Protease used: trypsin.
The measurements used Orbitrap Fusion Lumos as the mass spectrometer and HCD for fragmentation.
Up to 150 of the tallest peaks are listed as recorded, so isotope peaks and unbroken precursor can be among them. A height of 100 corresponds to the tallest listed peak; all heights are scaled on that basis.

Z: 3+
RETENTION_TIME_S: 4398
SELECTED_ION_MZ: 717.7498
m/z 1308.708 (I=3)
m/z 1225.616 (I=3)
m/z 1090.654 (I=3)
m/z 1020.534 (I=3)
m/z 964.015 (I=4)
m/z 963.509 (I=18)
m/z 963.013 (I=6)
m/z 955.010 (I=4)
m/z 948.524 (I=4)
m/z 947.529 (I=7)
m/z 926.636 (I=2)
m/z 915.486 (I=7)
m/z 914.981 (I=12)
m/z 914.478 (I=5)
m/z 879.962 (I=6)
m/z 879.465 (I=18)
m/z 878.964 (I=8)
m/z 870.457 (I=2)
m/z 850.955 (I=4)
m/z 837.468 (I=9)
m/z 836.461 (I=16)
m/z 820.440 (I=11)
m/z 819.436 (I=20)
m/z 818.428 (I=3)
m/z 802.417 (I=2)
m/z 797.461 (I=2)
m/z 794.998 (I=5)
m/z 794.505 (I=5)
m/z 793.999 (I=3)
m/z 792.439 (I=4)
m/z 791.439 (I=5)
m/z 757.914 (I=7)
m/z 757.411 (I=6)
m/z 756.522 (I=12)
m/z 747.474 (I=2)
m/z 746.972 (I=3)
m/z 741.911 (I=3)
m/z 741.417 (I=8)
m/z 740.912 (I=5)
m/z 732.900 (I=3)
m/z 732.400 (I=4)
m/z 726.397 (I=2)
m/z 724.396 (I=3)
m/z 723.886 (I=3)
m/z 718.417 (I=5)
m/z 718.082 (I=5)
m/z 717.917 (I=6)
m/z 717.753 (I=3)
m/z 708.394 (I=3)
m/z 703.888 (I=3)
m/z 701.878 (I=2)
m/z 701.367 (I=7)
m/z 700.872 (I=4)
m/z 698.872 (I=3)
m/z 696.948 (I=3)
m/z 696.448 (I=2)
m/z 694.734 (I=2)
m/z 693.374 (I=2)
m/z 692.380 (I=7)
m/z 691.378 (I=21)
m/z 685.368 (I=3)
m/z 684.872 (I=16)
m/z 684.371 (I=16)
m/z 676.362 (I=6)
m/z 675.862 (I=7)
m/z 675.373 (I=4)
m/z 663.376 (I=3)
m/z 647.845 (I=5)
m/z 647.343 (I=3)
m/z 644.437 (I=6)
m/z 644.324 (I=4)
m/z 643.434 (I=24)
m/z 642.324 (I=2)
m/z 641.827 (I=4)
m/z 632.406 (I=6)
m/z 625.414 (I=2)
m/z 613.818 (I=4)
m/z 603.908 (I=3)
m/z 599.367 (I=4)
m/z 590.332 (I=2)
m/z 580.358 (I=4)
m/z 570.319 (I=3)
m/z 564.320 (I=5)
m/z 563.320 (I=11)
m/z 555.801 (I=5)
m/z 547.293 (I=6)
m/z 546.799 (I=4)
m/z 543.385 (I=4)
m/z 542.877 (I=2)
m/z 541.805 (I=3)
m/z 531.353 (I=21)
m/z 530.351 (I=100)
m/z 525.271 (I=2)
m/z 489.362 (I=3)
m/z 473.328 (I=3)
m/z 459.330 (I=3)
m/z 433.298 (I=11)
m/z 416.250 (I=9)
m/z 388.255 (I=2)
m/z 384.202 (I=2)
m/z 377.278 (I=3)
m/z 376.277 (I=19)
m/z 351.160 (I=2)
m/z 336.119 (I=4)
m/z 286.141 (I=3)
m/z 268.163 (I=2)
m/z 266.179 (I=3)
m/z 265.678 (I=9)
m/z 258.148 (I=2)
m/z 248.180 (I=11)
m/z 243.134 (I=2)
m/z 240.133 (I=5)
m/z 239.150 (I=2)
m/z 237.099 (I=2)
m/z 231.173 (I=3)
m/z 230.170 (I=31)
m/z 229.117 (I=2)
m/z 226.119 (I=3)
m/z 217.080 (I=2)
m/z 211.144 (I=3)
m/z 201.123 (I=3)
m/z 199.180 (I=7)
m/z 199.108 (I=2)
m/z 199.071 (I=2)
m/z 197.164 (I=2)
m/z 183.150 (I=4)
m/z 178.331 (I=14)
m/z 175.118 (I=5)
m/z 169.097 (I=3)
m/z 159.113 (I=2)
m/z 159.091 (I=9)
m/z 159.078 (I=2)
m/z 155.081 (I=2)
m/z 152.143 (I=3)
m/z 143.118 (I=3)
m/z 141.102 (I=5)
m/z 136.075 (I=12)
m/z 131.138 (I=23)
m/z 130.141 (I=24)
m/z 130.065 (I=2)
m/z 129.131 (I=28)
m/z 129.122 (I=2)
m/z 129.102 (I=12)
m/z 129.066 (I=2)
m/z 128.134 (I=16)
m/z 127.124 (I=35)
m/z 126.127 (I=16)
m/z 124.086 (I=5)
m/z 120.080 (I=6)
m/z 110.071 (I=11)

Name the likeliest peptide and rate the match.
WFQQK[+229.1629]YDGIILPGK[+229.1629]
Estimated confidence: 99%

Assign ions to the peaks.
530.351 y3; 127.124 reporter ion; 230.170 whole tag; 129.131 reporter ion; 643.434 y4; 130.141 reporter ion; 131.138 reporter ion; 531.353 y3 M+1; 376.277 y1; 126.127 reporter ion; 128.134 reporter ion; 756.522 y5; 136.075 imm Y; 433.298 y2; 265.678 y3^2+; 159.091 imm W; 947.529 b5; 644.437 y4 M+1; 120.080 imm F; 547.293 b6-17^2+; 718.082 p^3+ M+1; 718.417 p^3+ M+2; 555.801 b6^2+; 336.119 internal YDG; 546.799 b6-18^2+; 948.524 b5 M+1; 641.827 b8^2+; 231.173 whole tag M+1; 1225.616 b7; 266.179 y3^2+ M+1; 286.141 internal DGI; 717.753 p^3+; 377.278 y1 M+1; 642.324 b8^2+ M+1; 693.374 internal K[+229.1629]YDG; 926.636 y7

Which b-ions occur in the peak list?
b5, b6, b7 and b8.

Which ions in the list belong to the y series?
y1, y2, y3, y4, y5 and y7.

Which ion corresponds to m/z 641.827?
The ion at m/z 641.827 is b8^2+, corresponding to the first 8 residues (WFQQKYDG), charge 2+.